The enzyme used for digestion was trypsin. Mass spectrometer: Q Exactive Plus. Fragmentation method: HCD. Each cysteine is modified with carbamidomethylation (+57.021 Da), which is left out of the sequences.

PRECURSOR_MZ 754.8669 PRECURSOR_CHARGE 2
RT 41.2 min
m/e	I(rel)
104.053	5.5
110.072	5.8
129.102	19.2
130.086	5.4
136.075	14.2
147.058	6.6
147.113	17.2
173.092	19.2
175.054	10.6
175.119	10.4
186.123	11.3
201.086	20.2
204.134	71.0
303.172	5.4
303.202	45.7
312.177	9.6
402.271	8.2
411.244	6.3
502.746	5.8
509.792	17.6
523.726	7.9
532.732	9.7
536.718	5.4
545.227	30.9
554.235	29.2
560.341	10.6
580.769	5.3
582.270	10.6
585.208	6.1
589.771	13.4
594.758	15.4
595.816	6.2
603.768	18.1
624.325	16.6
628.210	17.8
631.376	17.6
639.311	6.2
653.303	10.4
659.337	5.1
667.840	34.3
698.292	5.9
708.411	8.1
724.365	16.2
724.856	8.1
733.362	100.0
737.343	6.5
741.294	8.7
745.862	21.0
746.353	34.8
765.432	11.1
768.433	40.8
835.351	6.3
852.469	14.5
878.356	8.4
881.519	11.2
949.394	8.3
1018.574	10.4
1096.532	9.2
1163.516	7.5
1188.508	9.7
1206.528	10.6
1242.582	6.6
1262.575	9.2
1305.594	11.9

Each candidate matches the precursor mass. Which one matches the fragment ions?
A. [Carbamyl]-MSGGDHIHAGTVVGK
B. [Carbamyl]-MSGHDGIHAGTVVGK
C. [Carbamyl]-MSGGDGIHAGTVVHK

Answer: A
Matched b and y ions stand at 23 for A, 21 for B and 7 for C.

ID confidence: 90%
Marked peaks:
ion	m/z
imm M	104.053
imm H	110.072
y1-H2O	129.102
y1-NH3	130.086
a1	147.058
y1	147.113
b1	175.054
y2-H2O	186.123
y2	204.134
y3	303.202
y4	402.271
y10^2	509.792
b11-H2O^2	545.227
b11^2	554.235
y6	560.341
b12-H2O^2	594.758
y12^2	595.816
b12^2	603.768
y13^2	624.325
b6	628.210
y7	631.376
b13^2	653.303
y14^2	667.840
b7	741.294
p-H2O^2	745.862
p-NH3^2	746.353
y8	768.433
b8	878.356
y9	881.519
b9	949.394
y10	1018.574
b12-H2O	1188.508
b12	1206.528
b13	1305.594